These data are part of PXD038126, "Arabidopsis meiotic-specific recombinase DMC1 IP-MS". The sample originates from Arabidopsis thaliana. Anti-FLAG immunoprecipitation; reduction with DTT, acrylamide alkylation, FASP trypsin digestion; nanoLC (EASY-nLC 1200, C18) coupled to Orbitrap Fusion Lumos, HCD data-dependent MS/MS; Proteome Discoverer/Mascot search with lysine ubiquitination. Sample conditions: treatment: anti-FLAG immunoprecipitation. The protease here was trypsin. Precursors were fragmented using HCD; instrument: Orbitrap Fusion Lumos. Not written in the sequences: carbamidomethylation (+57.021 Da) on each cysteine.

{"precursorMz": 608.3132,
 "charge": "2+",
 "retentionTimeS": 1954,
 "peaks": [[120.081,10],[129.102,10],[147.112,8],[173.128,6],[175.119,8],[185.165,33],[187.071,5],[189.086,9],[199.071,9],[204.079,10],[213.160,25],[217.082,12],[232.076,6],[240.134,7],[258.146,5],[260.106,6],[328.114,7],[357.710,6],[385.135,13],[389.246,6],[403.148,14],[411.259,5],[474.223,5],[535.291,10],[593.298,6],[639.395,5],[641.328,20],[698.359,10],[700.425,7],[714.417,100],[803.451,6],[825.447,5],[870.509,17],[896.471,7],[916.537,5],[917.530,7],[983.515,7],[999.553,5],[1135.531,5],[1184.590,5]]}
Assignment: DTEGVPEVLTR
Certainty: 99%
PTMs: none; Precursor error: -2.0 ppm; Bonds covered: 6 of 10; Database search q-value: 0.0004; Stretches of unproven order: D1-T2, P6-V8, L9-T10
Explained peaks: y1 (175.119), y3 (389.246), y6 (714.417), y6++ (357.710), y8 (870.509), y9 (999.553), b2 (217.082), b4 (403.148), b2-H2O (199.071), b3-H2O (328.114), b4-H2O (385.135), a2 (189.086), int VL-CO (185.165), int EG (187.071), int VL (213.160)